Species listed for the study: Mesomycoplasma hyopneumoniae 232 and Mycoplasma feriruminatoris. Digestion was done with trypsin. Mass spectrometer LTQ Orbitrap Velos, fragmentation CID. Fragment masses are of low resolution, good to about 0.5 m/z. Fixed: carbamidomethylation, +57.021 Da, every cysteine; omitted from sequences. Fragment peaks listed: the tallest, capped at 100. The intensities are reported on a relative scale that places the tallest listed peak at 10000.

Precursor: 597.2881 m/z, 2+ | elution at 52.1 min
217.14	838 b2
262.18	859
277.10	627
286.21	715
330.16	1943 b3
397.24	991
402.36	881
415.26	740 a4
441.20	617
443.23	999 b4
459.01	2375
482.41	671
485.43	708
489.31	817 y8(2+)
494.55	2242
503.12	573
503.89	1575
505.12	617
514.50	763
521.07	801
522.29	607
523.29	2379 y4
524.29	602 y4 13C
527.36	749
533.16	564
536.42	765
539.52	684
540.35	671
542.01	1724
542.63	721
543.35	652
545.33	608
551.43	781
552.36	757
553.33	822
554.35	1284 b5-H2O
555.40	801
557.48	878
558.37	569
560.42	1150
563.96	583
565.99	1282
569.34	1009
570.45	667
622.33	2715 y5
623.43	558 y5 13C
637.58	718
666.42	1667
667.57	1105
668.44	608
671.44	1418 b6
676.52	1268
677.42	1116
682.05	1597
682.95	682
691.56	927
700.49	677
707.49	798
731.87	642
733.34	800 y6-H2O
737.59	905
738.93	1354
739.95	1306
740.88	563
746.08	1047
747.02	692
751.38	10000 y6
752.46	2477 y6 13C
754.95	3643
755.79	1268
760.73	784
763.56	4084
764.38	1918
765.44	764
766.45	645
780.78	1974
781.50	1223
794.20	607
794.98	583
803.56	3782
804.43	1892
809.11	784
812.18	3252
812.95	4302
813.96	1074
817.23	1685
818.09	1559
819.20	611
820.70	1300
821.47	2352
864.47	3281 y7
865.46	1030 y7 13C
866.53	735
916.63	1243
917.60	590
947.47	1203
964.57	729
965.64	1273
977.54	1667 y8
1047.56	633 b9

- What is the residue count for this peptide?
  The peptide is 10 residues long.

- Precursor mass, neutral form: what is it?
  Result 1192.562 Da; calc: (m/z − 1.00728) × 2.

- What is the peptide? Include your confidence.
  TDLIEVCESK (very strong, 99%)

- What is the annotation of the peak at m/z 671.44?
  Assignment for m/z 671.44: b6, i.e. the first 6 residues (TDLIEV), charge 1+.

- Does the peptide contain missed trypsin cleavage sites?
  No, none.

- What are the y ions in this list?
  y4, y5, y6, y7 and y8.

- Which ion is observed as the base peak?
  The peak at m/z 751.38 comes from y6, that is, the last 6 residues (EVCESK), charge 1+.